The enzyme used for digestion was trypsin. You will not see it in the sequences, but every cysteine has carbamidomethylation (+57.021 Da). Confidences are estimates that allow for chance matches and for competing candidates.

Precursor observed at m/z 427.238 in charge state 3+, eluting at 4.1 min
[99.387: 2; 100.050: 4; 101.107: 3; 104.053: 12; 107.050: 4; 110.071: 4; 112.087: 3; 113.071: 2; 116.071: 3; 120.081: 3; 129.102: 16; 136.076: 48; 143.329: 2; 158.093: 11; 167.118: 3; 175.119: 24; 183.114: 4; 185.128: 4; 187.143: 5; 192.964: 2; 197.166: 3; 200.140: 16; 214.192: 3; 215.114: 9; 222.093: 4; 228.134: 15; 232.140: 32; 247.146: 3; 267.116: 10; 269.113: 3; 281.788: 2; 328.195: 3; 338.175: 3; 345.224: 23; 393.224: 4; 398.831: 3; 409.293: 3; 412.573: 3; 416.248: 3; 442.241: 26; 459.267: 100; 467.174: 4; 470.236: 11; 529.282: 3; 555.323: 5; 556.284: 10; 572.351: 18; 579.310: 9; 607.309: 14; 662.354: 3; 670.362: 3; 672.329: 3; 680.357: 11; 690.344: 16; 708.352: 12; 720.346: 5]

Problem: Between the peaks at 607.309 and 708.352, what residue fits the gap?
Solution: The gap equals 101.043 and corresponds to threonine (T), which has a residue mass of 101.048.

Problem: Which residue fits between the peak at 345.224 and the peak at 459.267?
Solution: Gap 114.043: asparagine (N), residue mass 114.043.

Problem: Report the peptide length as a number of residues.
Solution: 11 residues.

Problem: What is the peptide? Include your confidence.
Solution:
1. KIDSYTINLGR (almost certain, 99%)

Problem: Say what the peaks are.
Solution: [(459.267, "y4"), (136.076, "Imm-Y"), (232.140, "y2"), (442.241, "y4-NH3"), (175.119, "y1"), (345.224, "y3"), (572.351, "y5"), (690.344, "b6-H2O"), (200.140, "internal IN-CO"), (228.134, "internal IN"), (607.309, "b5"), (708.352, "b6"), (158.093, "y1-NH3"), (680.357, "a6"), (215.114, "y2-NH3"), (579.310, "a5"), (555.323, "y5-NH3"), (467.174, "internal DSYT"), (112.087, "Imm-R-NH3"), (101.107, "a1"), (328.195, "y3-NH3"), (214.192, "a2")]

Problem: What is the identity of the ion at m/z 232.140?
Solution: For m/z 232.140, the assignment is y2: the last 2 residues (GR), charge 1+.

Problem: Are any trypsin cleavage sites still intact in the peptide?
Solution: 1 missed: after K1.

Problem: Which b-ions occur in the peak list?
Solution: b5 and b6.